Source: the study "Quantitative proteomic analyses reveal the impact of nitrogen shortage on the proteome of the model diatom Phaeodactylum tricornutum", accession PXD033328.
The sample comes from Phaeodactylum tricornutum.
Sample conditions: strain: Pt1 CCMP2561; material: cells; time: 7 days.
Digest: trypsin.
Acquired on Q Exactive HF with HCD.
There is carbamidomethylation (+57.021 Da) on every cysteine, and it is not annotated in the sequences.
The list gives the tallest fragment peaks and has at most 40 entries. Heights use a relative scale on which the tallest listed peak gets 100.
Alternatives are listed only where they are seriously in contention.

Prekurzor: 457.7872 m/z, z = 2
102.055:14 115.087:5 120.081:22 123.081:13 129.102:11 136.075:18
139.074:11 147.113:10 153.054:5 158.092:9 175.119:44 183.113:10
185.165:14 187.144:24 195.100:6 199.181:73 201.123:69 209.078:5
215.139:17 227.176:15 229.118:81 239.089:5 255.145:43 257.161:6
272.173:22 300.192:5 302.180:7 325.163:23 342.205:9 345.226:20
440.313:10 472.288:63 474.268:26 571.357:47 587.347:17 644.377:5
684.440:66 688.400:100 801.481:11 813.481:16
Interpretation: LITLEAVR (confidence 99%)
Molecular formula: C41H75N11O12
Explained intensity: 34%
Protein match: Transcription initiation factor IIF subunit alpha (PHATRDRAFT_49254, B7GA02)
Taxon: Phaeodactylum tricornutum
Measured neutral mass: 913.560 Da
Stretches of unproven order: A6-V7
Annotated peaks:
688.400 y6
199.181 a2
175.119 y1
474.268 y4
345.226 y3
587.347 y5
227.176 b2
102.055 E immonium
801.481 y7
158.092 y1-NH3
257.161 y2-NH3